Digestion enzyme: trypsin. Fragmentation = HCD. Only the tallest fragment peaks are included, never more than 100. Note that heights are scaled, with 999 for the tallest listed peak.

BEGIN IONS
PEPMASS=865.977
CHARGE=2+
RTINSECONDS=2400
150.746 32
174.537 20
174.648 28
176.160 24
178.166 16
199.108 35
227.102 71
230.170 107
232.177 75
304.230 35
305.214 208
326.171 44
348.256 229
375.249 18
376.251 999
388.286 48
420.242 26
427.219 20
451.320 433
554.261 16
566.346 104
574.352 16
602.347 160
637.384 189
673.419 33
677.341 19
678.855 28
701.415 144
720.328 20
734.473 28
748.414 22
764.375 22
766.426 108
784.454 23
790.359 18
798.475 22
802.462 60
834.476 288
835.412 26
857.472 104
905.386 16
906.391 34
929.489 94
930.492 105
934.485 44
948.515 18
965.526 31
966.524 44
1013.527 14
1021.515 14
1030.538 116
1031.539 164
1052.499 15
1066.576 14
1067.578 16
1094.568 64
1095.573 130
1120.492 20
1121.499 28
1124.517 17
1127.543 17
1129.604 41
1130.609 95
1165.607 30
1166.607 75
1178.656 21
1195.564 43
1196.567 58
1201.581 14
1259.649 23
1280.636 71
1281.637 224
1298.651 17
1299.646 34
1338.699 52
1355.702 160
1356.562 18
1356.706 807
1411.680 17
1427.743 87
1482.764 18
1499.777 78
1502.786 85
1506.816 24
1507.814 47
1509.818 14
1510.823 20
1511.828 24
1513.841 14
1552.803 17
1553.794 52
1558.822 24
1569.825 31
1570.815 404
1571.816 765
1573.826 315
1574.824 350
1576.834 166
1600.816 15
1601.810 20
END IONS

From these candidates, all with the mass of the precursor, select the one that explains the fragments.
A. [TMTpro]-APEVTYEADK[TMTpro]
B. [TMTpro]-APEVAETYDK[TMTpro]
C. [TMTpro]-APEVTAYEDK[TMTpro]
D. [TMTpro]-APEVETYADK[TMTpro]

The answer is [TMTpro]-APEVTYEADK[TMTpro], option A.

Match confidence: confident, 99%
Peak annotations:
| m/z | ion |
|---|---|
| 451.32 | y1 |
| 566.35 | y2 |
| 637.38 | y3 |
| 766.43 | y4 |
| 929.49 | y5 |
| 1030.54 | y6 |
| 1129.60 | y7 |
| 1355.70 | y9 |
| 376.25 | b1 |
| 602.35 | b3 |
| 701.42 | b4 |
| 802.46 | b5 |
| 965.53 | b6 |
| 1094.57 | b7 |
| 1165.61 | b8 |
| 1280.64 | b9 |
| 748.41 | y4-H2O |
| 784.45 | b5-H2O |
| 348.26 | a1 |
| 574.35 | a3 |
| 673.42 | a4 |
| 1066.58 | a7 |
| 326.17 | int PEV |
| 427.22 | int PEVT |
| 305.21 | cleaved tag |
| 930.49 | y5 isotope |
| 1067.58 | a7 isotope |